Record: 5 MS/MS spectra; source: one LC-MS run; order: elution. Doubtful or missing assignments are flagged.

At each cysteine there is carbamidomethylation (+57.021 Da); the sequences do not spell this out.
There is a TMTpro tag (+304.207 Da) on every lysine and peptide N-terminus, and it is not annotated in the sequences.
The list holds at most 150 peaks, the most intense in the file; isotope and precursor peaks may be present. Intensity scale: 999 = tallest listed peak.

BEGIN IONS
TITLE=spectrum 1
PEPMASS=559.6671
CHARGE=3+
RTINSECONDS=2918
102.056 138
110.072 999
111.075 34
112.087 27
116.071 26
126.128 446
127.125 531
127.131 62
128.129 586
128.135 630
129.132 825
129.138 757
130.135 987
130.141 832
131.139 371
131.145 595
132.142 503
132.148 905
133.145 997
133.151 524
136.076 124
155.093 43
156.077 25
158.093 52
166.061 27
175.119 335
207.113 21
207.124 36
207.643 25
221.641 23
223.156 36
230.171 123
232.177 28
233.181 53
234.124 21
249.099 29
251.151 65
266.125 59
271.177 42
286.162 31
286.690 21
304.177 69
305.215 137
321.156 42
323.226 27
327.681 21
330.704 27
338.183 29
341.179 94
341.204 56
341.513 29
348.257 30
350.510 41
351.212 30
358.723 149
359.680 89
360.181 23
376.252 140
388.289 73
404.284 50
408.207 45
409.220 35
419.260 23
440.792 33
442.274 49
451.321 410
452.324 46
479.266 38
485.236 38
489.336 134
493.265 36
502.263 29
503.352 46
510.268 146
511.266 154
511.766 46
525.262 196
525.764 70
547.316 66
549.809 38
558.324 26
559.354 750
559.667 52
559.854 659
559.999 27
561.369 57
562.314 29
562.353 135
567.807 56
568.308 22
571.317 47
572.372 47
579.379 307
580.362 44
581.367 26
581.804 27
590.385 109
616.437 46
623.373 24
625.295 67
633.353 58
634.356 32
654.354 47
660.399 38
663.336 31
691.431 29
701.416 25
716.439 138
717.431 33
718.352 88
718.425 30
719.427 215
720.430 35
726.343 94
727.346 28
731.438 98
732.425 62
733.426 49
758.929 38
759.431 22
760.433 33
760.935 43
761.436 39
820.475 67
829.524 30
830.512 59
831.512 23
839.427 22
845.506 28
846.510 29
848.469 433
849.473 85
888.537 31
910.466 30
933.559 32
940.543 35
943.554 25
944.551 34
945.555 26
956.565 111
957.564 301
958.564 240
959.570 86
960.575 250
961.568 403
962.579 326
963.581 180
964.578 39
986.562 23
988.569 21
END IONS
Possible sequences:
  ALTEELHQK, 99%
Species: Homo sapiens
Peak assignments: 102.06 (imm E), 110.07 (imm H), 111.08 (imm H+i), 126.13 (reporter), 127.13 (reporter), 127.13 (reporter), 128.13 (reporter), 128.14 (reporter), 129.13 (reporter), 129.14 (reporter), 130.14 (reporter), 130.14 (reporter), 131.14 (reporter), 131.15 (reporter), 132.14 (reporter), 132.15 (reporter), 133.15 (reporter), 133.15 (reporter), 223.16 (int(LH-CO)), 251.15 (int(LH)), 266.13 (int(HQ)), 305.22 (cleaved tag), 348.26 (a1), 358.72 (y3^2), 376.25 (b1), 451.32 (y1), 452.32 (y1+i), 489.34 (b2), 549.81 (b7^2), 559.67 (p^3), 560.00 (p^3+i), 561.37 (y2-H2O), 562.35 (y2-NH3), 572.37 (b3-H2O), 579.38 (y2), 590.39 (b3), 691.43 (a4), 701.42 (b4-H2O), 716.44 (y3), 719.43 (b4), 720.43 (b4+i), 820.48 (a5), 829.52 (y4), 848.47 (b5), 849.47 (b5+i)

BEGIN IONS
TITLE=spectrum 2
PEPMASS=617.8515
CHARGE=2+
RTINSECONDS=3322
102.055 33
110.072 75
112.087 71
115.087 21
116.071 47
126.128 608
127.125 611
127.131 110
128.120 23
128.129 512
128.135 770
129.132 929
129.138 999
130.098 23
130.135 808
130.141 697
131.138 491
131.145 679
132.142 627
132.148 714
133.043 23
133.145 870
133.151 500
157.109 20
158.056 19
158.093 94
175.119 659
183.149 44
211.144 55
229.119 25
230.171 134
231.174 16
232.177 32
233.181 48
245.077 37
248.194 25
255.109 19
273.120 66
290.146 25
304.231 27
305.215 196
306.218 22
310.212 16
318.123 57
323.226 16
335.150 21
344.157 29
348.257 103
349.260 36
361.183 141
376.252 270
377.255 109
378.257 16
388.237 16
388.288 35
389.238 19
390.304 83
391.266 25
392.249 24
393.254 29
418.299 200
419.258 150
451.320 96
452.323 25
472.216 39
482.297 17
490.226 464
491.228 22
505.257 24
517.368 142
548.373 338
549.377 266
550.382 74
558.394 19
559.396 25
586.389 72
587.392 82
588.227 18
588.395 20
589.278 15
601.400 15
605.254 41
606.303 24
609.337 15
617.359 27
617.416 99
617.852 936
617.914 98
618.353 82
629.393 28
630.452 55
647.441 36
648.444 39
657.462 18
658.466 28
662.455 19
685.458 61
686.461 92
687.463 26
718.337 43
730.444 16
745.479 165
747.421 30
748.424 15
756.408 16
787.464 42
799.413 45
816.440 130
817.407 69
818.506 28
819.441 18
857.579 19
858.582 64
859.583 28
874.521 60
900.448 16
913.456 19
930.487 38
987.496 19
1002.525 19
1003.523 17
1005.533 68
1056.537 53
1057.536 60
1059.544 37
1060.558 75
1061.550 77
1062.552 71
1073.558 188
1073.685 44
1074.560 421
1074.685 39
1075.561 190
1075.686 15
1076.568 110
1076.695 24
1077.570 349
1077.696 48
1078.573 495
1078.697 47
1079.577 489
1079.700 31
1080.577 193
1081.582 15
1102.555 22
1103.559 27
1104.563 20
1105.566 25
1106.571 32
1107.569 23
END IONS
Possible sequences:
  NPLTGLCR, 99%
Species: Homo sapiens
Peak assignments: 112.09 (imm R-NH3), 126.13 (reporter), 127.13 (reporter), 127.13 (reporter), 128.13 (reporter), 128.14 (reporter), 129.13 (reporter), 129.14 (reporter), 130.14 (reporter), 130.14 (reporter), 131.14 (reporter), 131.15 (reporter), 132.14 (reporter), 132.15 (reporter), 133.04 (imm C(cam)), 133.15 (reporter), 133.15 (reporter), 157.11 (y1-H2O), 158.09 (y1-NH3), 175.12 (y1), 305.22 (cleaved tag), 306.22 (cleaved tag+i), 318.12 (y2-NH3), 335.15 (y2), 391.27 (a1), 419.26 (b1), 505.26 (y4), 589.28 (y5-NH3), 601.40 (a3), 606.30 (y5), 609.34 (p-NH3^2), 617.85 (p^2), 618.35 (p^2+i), 629.39 (b3), 730.44 (b4), 787.46 (b5), 799.41 (y7-NH3), 816.44 (y7)

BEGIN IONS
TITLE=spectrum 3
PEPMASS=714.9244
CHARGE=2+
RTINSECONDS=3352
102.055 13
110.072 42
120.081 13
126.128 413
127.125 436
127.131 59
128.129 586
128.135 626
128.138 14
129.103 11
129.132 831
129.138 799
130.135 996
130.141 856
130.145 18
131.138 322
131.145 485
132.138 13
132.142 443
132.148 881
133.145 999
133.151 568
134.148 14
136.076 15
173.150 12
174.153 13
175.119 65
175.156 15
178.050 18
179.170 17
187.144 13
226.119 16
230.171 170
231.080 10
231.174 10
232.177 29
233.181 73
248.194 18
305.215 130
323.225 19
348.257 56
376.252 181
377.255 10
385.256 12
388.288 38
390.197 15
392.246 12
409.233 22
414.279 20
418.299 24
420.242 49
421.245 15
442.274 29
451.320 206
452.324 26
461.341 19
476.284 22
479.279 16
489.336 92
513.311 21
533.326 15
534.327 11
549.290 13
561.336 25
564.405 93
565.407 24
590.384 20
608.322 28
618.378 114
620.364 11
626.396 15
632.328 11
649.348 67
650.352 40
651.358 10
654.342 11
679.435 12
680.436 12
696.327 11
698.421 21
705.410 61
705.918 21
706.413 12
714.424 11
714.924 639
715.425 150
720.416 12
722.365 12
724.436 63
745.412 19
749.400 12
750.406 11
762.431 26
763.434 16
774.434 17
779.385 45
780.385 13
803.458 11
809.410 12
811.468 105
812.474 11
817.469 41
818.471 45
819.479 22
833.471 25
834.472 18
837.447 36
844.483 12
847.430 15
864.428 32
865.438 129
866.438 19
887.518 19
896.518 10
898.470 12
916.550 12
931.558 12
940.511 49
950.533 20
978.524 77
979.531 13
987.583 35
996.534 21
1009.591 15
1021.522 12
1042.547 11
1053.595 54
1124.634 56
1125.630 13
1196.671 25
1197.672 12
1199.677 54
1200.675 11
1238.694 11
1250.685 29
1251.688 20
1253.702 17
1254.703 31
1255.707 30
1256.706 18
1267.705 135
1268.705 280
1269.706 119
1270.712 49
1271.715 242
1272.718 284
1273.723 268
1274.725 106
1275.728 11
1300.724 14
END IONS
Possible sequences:
  ALESCLK, 75%
  AIESCLK, 25%
Mass alone cannot separate the I and L versions.
Peak assignments for the first candidate: 102.06 (imm E), 126.13 (reporter), 127.13 (reporter), 127.13 (reporter), 128.13 (reporter), 128.14 (reporter), 128.14 (reporter), 129.13 (reporter), 129.14 (reporter), 130.14 (reporter), 130.14 (reporter), 130.15 (reporter), 131.14 (reporter), 131.15 (reporter), 132.14 (reporter), 132.14 (reporter), 132.15 (reporter), 133.15 (reporter), 133.15 (reporter), 134.15 (reporter), 305.22 (cleaved tag), 348.26 (a1), 376.25 (b1), 377.26 (b1+i), 451.32 (y1), 452.32 (y1+i), 461.34 (a2), 489.34 (b2), 564.41 (y2), 565.41 (y2+i), 590.38 (a3), 618.38 (b3), 705.41 (b4), 706.41 (b4+i), 714.92 (p^2), 715.43 (p^2+i), 724.44 (y3), 811.47 (y4), 812.47 (y4+i), 837.45 (a5), 847.43 (b5-H2O), 865.44 (b5), 866.44 (b5+i), 940.51 (y5), 950.53 (a6), 978.52 (b6), 979.53 (b6+i), 1053.60 (y6)

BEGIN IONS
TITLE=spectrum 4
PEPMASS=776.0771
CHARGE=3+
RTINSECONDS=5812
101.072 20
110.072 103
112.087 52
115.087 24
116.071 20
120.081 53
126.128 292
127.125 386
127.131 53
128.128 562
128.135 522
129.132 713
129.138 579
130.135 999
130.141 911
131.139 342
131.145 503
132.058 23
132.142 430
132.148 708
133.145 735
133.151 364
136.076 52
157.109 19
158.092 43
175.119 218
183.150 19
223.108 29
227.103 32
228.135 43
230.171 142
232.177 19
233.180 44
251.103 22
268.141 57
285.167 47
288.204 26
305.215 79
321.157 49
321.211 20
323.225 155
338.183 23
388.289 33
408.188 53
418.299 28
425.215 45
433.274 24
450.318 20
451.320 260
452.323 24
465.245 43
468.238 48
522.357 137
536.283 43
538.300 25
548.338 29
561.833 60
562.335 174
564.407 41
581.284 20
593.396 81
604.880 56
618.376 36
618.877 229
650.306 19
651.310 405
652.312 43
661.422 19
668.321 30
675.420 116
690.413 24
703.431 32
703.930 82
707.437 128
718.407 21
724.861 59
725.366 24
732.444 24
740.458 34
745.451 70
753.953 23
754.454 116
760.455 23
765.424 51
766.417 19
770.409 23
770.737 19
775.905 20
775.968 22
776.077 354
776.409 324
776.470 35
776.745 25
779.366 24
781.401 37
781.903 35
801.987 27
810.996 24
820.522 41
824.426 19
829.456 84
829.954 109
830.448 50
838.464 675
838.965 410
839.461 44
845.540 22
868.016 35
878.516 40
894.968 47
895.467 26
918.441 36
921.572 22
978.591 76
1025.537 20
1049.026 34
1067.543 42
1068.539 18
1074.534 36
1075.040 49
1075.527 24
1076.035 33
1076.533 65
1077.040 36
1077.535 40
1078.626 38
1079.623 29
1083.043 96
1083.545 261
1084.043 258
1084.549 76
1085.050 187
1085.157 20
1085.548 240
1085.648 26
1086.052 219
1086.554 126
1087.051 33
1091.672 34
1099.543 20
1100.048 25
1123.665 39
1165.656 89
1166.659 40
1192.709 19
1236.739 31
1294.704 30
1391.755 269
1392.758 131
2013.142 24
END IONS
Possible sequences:
  CADQRPESSLLNLISYR, 99%
Species: Homo sapiens
Peak assignments: 101.07 (imm Q), 112.09 (imm R-NH3), 126.13 (reporter), 127.13 (reporter), 127.13 (reporter), 128.13 (reporter), 128.14 (reporter), 129.13 (reporter), 129.14 (reporter), 130.14 (reporter), 130.14 (reporter), 131.14 (reporter), 131.15 (reporter), 132.14 (reporter), 132.15 (reporter), 133.15 (reporter), 133.15 (reporter), 136.08 (imm Y), 157.11 (y1-H2O), 158.09 (y1-NH3), 175.12 (y1), 223.11 (int(SY-CO)), 227.10 (int(PE)), 228.14 (int(LN)), 251.10 (int(SY)), 285.17 (int(QR)), 305.22 (cleaved tag), 321.16 (y2-NH3), 338.18 (y2), 408.19 (y3-NH3), 425.22 (y3), 465.25 (b1), 468.24 (b5^2), 536.28 (b2), 538.30 (y4), 581.28 (b7^2), 651.31 (b3), 652.31 (b3+i), 668.32 (b9^2), 724.86 (b10^2), 725.37 (b10^2+i), 765.42 (y6), 770.41 (p-NH3^3), 770.74 (p-NH3^3+i), 776.08 (p^3), 776.41 (p^3+i), 776.75 (p^3+2i), 779.37 (b4), 781.40 (b11^2), 781.90 (b11^2+i), 829.46 (y14-H2O^2), 829.95 (y14-NH3^2), 838.46 (y14^2), 838.97 (y14^2+i), 839.46 (y14^2+2i), 878.52 (y7), 894.97 (b13^2), 895.47 (b13^2+i), 918.44 (b5-NH3), 1067.54 (b16-H2O^2), 1078.63 (y9), 1079.62 (y9+i), 1165.66 (y10), 1166.66 (y10+i), 1294.70 (y11), 1391.76 (y12), 1392.76 (y12+i)

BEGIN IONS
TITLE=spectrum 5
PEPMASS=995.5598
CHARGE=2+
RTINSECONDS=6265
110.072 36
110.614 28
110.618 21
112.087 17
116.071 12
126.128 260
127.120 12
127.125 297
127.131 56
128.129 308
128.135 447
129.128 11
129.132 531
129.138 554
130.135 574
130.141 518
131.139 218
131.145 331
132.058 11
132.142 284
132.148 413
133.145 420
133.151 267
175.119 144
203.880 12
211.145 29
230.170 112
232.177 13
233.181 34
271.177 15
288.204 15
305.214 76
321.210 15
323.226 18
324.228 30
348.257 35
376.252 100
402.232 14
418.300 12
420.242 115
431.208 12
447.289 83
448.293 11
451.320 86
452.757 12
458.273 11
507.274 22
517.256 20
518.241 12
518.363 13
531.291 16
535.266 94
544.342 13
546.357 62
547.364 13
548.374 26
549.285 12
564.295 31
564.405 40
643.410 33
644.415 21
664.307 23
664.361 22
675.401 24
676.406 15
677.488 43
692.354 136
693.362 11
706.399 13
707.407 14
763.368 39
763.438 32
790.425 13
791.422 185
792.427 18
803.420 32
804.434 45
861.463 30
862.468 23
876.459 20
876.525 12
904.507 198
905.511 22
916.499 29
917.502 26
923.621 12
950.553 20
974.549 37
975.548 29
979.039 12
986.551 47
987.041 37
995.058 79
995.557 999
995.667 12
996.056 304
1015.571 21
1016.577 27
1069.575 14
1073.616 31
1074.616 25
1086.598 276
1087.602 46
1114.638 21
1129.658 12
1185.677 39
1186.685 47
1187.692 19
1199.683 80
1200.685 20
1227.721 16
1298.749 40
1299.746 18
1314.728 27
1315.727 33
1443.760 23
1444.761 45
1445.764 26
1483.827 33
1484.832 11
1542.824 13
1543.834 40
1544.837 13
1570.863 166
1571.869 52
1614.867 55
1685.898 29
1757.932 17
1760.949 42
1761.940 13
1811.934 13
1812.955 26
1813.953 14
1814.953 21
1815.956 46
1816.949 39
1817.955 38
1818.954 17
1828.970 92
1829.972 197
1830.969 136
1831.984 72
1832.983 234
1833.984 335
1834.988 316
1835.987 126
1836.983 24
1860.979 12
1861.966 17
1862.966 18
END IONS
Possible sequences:
  DSGQVIPLIVESCIR, 90%
Species: Homo sapiens
Peak assignments: 112.09 (imm R-NH3), 126.13 (reporter), 127.12 (reporter), 127.13 (reporter), 127.13 (reporter), 128.13 (reporter), 128.14 (reporter), 129.13 (reporter), 129.13 (reporter), 129.14 (reporter), 130.14 (reporter), 130.14 (reporter), 131.14 (reporter), 131.15 (reporter), 132.14 (reporter), 132.15 (reporter), 133.15 (reporter), 133.15 (reporter), 175.12 (y1), 271.18 (y2-NH3), 288.20 (y2), 305.21 (cleaved tag), 324.23 (int(IPL)), 420.24 (b1), 431.21 (y3-NH3), 507.27 (b2), 517.26 (y4-H2O), 518.24 (y4-NH3), 535.27 (y4), 564.30 (b3), 664.31 (y5), 664.36 (a4), 692.35 (b4), 693.36 (b4+i), 791.42 (b5), 792.43 (b5+i), 876.46 (y7), 904.51 (b6), 905.51 (b6+i), 986.55 (p-H2O^2), 995.56 (p^2), 996.06 (p^2+i), 1069.58 (y9-NH3), 1086.60 (y9), 1087.60 (y9+i), 1114.64 (b8), 1199.68 (y10), 1200.69 (y10+i), 1227.72 (b9), 1298.75 (y11), 1299.75 (y11+i), 1483.83 (y13), 1484.83 (y13+i), 1570.86 (y14), 1571.87 (y14+i)

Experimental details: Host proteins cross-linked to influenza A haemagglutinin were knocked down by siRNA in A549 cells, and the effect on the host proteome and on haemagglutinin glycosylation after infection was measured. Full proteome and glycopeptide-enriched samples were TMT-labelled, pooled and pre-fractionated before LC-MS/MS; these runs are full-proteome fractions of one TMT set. The peptides come from proteins digested with trypsin. Fragmentation by HCD.